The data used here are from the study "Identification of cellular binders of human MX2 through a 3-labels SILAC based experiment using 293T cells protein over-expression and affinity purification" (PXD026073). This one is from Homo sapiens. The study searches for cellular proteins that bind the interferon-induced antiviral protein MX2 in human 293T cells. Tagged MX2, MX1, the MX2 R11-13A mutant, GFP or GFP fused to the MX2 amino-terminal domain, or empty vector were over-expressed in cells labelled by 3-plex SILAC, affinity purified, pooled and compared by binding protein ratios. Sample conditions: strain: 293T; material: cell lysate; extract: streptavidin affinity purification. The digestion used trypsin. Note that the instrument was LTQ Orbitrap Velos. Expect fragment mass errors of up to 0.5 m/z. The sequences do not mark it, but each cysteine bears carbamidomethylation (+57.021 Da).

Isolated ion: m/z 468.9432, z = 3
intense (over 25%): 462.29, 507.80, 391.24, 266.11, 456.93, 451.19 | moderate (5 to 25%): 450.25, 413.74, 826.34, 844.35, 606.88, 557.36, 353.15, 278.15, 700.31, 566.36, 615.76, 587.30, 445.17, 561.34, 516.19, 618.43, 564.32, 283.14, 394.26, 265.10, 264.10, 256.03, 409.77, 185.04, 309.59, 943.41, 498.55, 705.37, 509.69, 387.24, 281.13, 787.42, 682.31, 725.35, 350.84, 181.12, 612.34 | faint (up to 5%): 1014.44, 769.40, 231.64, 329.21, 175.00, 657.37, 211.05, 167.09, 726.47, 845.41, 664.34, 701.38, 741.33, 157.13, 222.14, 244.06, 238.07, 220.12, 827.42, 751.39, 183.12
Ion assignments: y1 +R(+6.02) 181.12; y2 +P 278.15; y3 +L 391.24; y4 +A 462.29; y4 2+ 231.64; y5 +V 561.34; y5 2+ 281.13; y6 +G 618.43; y7 +S 705.37; y7 2+ 353.15; y8 2+ +L 409.77; y10 2+ +EA 509.69; y11 2+ +L 566.36; y12 2+ +V 615.76; b2 +SS 175.00; b4 +VL 387.24; b5 +E 516.19; b6 +A 587.30; b7 +L 700.31; b7 2+ 350.84; b8 +S 787.42; b8 2+ 394.26; b9 +G 844.35; b10 +V 943.41; b11 +A 1014.44; b11 2+ 507.80; b12 2+ +L 564.32; y11-H2O 2+ 557.36; y12-H2O 2+ 606.88; b3-H2O 256.03; b7-H2O 682.31; b8-H2O 769.40; b9-H2O 2+ 413.74; y9 2+ or y4-NH3 445.17; b7 13C 701.38; b9 13C 845.41
Possible sequences:
1) SSVLEALSGVALPR(+6.02), very high
Chemical formula: C55[13C]6H107N17O20
Calculated monoisotopic mass: 1403.8080 Da
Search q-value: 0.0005
Observed mass: 1403.808 Da